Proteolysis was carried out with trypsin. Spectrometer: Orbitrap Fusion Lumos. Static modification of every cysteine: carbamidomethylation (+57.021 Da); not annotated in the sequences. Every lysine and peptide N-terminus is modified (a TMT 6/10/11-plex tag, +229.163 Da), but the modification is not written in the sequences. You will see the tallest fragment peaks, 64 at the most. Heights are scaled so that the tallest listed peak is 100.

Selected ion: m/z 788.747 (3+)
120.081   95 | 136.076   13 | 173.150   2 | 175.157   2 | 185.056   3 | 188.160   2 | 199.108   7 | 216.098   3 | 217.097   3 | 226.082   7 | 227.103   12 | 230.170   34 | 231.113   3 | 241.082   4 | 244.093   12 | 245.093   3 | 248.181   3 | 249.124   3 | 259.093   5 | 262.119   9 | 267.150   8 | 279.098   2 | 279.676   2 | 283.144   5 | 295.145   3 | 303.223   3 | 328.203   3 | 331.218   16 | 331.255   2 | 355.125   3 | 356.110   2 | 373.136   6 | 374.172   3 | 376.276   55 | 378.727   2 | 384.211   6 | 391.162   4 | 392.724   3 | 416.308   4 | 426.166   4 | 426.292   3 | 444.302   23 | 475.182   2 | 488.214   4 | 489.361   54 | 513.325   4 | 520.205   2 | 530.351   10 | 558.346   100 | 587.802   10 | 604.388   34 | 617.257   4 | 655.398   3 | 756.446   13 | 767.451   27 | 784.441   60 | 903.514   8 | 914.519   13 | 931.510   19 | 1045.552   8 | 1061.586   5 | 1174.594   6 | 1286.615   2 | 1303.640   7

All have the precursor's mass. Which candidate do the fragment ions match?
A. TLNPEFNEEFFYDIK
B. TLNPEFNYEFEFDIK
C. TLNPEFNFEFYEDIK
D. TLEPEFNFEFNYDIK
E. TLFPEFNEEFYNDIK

TLNPEFNEEFFYDIK, option A. A count of matched b and y ions gives 15 for A, 10 for B, 10 for C, 6 for D and 5 for E.

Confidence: almost certain, 99%
Ion assignments:
- 120.081: immonium F
- 136.076: immonium Y
- 199.108: internal-PE-CO
- 216.098: internal-NE-CO
- 226.082: internal-NE-H2O
- 227.103: internal-PE
- 230.170: cleaved tag
- 241.082: internal-EE-H2O
- 244.093: internal-NE
- 259.093: internal-EE
- 262.119: internal-FN
- 267.150: internal-FF-CO
- 279.098: internal-YD
- 295.145: internal-FF
- 303.223: a1
- 331.218: b1
- 355.125: internal-NEE-H2O
- 373.136: internal-NEE
- 374.172: internal-PEF
- 376.276: y1
- 391.162: internal-EFN
- 416.308: a2
- 426.166: internal-FYD
- 426.292: b2-H2O
- 444.302: b2
- 488.214: internal-NPEF
- 489.361: y2
- 520.205: internal-EFNE
- 530.351: a3
- 558.346: b3
- 604.388: y3
- 617.257: internal-PEFNE
- 655.398: b4
- 756.446: a5
- 767.451: y4
- 784.441: b5
- 903.514: a6
- 914.519: y5
- 931.510: b6
- 1045.552: b7
- 1061.586: y6
- 1174.594: b8
- 1286.615: b9-NH3
- 1303.640: b9